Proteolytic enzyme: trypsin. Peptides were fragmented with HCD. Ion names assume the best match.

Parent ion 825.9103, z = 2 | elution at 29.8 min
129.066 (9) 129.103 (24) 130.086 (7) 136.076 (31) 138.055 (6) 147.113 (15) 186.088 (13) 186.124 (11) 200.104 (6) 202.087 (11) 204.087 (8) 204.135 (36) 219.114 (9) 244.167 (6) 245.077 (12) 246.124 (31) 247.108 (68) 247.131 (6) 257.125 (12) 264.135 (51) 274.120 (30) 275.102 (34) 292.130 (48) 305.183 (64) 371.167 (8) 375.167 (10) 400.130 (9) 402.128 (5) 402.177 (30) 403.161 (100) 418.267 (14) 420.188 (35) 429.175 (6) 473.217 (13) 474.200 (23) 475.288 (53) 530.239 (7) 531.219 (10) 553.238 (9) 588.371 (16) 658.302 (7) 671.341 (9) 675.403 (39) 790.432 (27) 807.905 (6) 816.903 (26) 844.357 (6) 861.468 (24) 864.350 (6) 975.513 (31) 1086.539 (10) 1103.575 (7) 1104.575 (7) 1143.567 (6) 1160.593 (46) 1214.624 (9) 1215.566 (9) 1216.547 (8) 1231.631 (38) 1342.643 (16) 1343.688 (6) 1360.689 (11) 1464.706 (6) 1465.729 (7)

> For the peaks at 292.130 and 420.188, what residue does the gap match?
Between the peaks lies a gap of 128.058, matching glutamine (Q), for which the residue mass is 128.059.

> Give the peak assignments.
int. AG at 129.066, y(1)-H2O at 129.103, y(1)-NH3 at 130.086, imm. Y at 136.076, y(1) at 147.113, int. GQ at 186.088, y(2)-H2O at 186.124, int. QA at 200.104, y(2) at 204.135, int. QAG at 257.125, a(2) at 264.135, b(2)-H2O at 274.120, b(2)-NH3 at 275.102, b(2) at 292.130, y(3) at 305.183, int. AGQN at 371.167, b(3)-H2O at 402.177, b(3)-NH3 at 403.161, y(4) at 418.267, b(3) at 420.188, int. QNAD at 429.175, b(4)-H2O at 473.217, b(4)-NH3 at 474.200, y(5) at 475.288, b(5)-H2O at 530.239, b(5)-NH3 at 531.219, y(6) at 588.371, b(6)-H2O at 658.302, y(14)-H2O 2+ at 671.341, y(7) at 675.403, y(8) at 790.432, prec-H2O 2+ at 816.903, b(8)-NH3 at 844.357, y(9) at 861.468, y(10) at 975.513, y(11)-NH3 at 1086.539, y(11) at 1103.575, y(11) M+1 at 1104.575, y(12)-NH3 at 1143.567, y(12) at 1160.593, y(13) at 1231.631

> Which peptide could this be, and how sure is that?
  QYQAGQNADSLGLTGK [very strong, 99%]

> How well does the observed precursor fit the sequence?
The deviation from the calculated m/z of 825.9077 is +3.1 ppm.

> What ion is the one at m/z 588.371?
The signal at m/z 588.371 corresponds to y(6), namely the last 6 residues (LGLTGK), charge 1+.

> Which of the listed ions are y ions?
y1, y2, y3, y4, y5, y6, y7, y8, y9, y10, y11, y12 and y13.